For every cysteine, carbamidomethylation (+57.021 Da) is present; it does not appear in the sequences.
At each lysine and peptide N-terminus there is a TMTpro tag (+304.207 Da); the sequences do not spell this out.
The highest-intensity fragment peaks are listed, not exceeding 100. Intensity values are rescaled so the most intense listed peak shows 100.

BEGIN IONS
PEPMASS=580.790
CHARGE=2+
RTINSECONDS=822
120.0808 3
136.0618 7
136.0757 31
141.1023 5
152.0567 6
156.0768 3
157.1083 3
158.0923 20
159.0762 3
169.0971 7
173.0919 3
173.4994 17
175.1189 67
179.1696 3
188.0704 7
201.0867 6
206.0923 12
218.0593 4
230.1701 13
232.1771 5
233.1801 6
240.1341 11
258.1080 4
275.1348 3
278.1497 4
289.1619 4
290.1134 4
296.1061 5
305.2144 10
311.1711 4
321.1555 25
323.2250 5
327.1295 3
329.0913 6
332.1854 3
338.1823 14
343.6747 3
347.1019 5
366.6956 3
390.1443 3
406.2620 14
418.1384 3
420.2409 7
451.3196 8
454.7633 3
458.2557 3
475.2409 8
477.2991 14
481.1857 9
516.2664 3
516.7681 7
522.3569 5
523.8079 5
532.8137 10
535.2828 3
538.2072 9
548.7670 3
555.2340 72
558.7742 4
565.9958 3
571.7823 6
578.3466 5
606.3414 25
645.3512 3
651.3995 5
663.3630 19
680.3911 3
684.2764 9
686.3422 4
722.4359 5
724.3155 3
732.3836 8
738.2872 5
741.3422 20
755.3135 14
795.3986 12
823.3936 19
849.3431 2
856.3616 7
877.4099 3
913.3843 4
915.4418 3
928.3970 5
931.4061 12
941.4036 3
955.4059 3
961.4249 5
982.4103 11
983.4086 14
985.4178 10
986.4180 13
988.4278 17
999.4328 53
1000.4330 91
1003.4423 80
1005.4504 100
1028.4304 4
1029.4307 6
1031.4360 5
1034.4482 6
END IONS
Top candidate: TAEGCYR [very high]
Modified residues: only the fixed ones
Chemical formula: C42[13C]7H78N12[15N]2O16S
Monoisotopic mass: 1159.5616 Da
Share of listed intensity explained: 36%
Bonds covered: 6 of 6
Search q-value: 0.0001
Protein: Non-lysosomal glucosylceramidase (Gba2, Q5M868)
Position in protein: 835-841
Taxon: Rattus norvegicus
Residues the ladder does not order: none
Ions assigned:
ion	m/z
y(1)	175.12
y(2)	338.18
y(4)	555.23
y(5)	684.28
y(6)	755.31
b(1)	406.26
b(2)	477.30
b(3)	606.34
b(4)	663.36
b(5)	823.39
y(1)-H2O	157.11
y(1)-NH3	158.09
y(2)-NH3	321.16
y(3)-NH3	481.19
y(4)-NH3	538.21
y(6)-NH3	738.29
b(4)-H2O	645.35
a(3)	578.35
a(5)	795.40
precursor-H2O++	571.78
int. AEG	258.11
int. EGC-H2O	329.09
int. EGC	347.10
int. AEGC	418.14
Y immonium	136.08
whole tag	305.21

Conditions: The analysed material came from Rattus norvegicus. Sample conditions: material: whole brain. Digestion enzyme: trypsin. Fragmentation: HCD; instrument: Orbitrap Fusion.